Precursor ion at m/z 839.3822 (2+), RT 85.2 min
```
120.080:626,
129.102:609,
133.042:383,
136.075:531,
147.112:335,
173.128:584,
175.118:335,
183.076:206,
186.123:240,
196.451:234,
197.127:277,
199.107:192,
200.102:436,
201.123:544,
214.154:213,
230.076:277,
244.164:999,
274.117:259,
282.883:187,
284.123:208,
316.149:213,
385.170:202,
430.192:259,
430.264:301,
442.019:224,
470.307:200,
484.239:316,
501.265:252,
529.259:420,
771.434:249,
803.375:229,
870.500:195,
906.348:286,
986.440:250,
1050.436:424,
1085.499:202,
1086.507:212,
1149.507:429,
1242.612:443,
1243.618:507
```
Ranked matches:
1. SLDNVVEDNM(+15.99)SVDPK (prob. 99%)
PTMs: oxidation on M10; Elemental formula: C68H112N18O29S; Cleavages seen: 8 of 14; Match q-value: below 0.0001; Source protein: Vigilin (HDLBP, A0A671VJ82); Location: 800-814; Neutral mass: 1676.750 Da
Matched peaks: 147.112: y1 +K, 244.164: y2 +P, 1050.436: y9, 1149.507: y10 +V, 201.123: b2 +SL, 316.149: b3 +D, 430.192: b4 +N, 529.259: b5 +V, 986.440: b9, 129.102: y1-H2O, 1085.499: y10-CH4SO, 173.128: a2, 501.265: a5, 1086.507: y10-CH4SO isotope

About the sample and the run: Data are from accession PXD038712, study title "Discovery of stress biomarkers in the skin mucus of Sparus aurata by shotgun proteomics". Material from Sparus aurata was analysed. Conditions of this sample: material: skin mucus; treatment: hypoxia. The sample was digested using trypsin. The instrument was Q Exactive.